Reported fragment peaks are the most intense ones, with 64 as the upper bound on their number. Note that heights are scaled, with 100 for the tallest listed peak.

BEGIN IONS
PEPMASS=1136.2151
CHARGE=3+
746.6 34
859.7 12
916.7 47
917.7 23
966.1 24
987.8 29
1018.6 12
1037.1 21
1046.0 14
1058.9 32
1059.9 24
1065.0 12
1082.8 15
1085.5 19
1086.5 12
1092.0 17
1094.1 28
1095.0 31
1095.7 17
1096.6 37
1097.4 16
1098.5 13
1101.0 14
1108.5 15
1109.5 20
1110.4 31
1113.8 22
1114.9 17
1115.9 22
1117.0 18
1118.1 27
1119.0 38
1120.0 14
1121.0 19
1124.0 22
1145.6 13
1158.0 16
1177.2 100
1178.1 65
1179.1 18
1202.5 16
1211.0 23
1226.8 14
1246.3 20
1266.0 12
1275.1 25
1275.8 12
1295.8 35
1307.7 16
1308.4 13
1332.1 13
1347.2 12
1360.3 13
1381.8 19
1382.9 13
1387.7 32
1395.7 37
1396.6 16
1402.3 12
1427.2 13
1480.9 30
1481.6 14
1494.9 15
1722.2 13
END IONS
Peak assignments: 746.6 -> y7, 859.7 -> y8, 916.7 -> y9, 917.7 -> y9 iso1, 987.8 -> y10, 1058.9 -> y11, 1059.9 -> y11 iso1, 1113.8 -> y22++, 1158.0 -> y12, 1211.0 -> b24++, 1246.3 -> b25++, 1266.0 -> b26-H2O++, 1275.1 -> b26++, 1381.8 -> b14, 1382.9 -> b14 iso1, 1494.9 -> b15
Top hit: SGAALSMPGM[Oxidation]M[Oxidation]DTVLNLGLNDEVAAGLGQISGER [speculative] or SGAALSM[Oxidation]PGM[Oxidation]MDTVLNLGLNDEVAAGLGQISGER [speculative] or SGAALSM[Oxidation]PGMM[Oxidation]DTVLNLGLNDEVAAGLGQISGER [speculative]
Positional isomers that this scan does not fully resolve.
Protein's organism: Selaginella moellendorffii
Precursor neutral mass: 3405.623 Da

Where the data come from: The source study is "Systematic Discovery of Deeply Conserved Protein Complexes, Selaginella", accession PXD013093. Organism: Selaginella moellendorffii. Sample details: run type: fraction series; material: green tissue; extract: native protein extract, size exclusion chromatography; fraction: SEC fraction 20. The proteins had been digested by trypsin. Recorded on Orbitrap Fusion Lumos. Expect fragment mass errors of up to 0.5 m/z.